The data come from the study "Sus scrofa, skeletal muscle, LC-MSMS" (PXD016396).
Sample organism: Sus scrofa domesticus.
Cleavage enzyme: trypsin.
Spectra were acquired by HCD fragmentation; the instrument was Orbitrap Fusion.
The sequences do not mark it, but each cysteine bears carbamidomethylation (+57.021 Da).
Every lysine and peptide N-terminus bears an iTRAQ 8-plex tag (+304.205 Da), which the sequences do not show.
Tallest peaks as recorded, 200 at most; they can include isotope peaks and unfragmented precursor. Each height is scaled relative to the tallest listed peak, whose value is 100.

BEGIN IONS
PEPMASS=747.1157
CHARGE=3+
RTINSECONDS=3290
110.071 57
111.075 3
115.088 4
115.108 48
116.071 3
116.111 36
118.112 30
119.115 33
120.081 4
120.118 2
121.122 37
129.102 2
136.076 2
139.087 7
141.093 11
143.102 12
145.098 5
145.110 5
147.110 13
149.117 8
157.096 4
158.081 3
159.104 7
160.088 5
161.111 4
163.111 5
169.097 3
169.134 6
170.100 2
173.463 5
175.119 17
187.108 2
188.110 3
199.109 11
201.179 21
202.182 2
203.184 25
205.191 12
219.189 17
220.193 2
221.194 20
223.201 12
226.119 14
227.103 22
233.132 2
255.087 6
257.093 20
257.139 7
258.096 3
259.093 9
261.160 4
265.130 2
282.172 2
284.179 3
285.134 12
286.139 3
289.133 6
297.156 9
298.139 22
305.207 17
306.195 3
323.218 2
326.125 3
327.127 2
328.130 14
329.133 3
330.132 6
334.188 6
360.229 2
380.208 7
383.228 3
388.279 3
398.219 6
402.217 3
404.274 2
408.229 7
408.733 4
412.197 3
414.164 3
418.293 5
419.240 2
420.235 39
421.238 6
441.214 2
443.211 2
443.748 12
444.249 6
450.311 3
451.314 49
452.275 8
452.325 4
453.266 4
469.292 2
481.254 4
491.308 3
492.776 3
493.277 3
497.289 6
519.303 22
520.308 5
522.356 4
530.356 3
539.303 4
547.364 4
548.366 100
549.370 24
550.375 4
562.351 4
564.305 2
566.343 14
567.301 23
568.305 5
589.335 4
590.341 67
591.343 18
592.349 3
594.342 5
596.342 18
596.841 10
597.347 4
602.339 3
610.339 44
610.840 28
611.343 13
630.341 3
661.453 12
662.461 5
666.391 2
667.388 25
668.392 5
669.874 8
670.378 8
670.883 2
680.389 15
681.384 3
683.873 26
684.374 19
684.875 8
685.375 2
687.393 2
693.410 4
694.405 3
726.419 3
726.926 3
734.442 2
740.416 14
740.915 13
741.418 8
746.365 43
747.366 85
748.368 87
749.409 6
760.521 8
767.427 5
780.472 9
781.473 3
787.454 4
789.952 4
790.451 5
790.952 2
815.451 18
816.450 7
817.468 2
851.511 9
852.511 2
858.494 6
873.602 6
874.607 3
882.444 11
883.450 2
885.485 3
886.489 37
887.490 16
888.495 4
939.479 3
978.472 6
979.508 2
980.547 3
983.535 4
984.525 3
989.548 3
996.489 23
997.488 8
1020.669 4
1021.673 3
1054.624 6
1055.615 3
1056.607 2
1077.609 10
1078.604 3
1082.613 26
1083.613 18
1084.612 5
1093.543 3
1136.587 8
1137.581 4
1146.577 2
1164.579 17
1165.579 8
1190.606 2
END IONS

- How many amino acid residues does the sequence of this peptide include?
  Number of residues: 15.

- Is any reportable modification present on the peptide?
  None.

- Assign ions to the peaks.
  y1 +K 451.314, y2 +P 548.366, y3 +I 661.453, y4 +V 760.521, y5 +L 873.602, y6 +F 1020.669, b1 +D 420.235, b2 +V 519.303, b3 +A 590.341, b4 +P 687.393, b5 +Q 815.451, b6 +A 886.489, b7 +P 983.535, b8 +V 1082.613, b9(2+) +H 610.339, b10(2+) +F 683.873, b11(2+) +L 740.416, b12(2+) +V 789.952, y2-H2O 530.356, a2 491.308, a3 562.351, a5 787.454, a6 858.494, int(AP) 169.097, int(PQ) 226.119, int(HF-CO) 257.139, int(FL) 261.160, int(HF) 285.134, int(APQ) 297.156, int(PVH) 334.188, int(HFL) 398.219, int(PVHF) 481.254, int(PQAPV) 493.277, immonium H 110.071, tag reporter 115.108, tag reporter 116.111, tag reporter 118.112, tag reporter 119.115, tag reporter 120.118, tag reporter 121.122, immonium H M+1 111.075, int(HF) M+1 286.139, b1 M+1 421.238, b2 M+1 520.308, y2 M+1 549.370, y2 M+2 550.375, b3 M+1 591.343, b3 M+2 592.349, b9(2+) M+1 610.840, b9(2+) M+2 611.343, y3 M+1 662.461, b10(2+) M+1 684.374, b10(2+) M+2 684.875, b10(2+) M+3 685.375, b11(2+) M+1 740.915, b11(2+) M+2 741.418, b12(2+) M+1 790.451, b12(2+) M+2 790.952, b5 M+1 816.450, y5 M+1 874.607, b6 M+1 887.490, b6 M+2 888.495, y6 M+1 1021.673, b8 M+1 1083.613, b8 M+2 1084.612

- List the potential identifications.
  1) DVAPQAPVHFLVIPK 99%

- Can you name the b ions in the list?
  b1, b2, b3, b4, b5, b6, b7, b8, b9, b10, b11 and b12.

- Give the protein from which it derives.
  Histidine triad nucleotide binding protein 2 (HINT2, A0A4X1VTQ0), residues 80 to 94; it is shared, with other genes numbering 1.

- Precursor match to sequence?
  m/z (calc) = 747.1189; error = -4.3 ppm.

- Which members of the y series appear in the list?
  y1, y2, y3, y4, y5 and y6.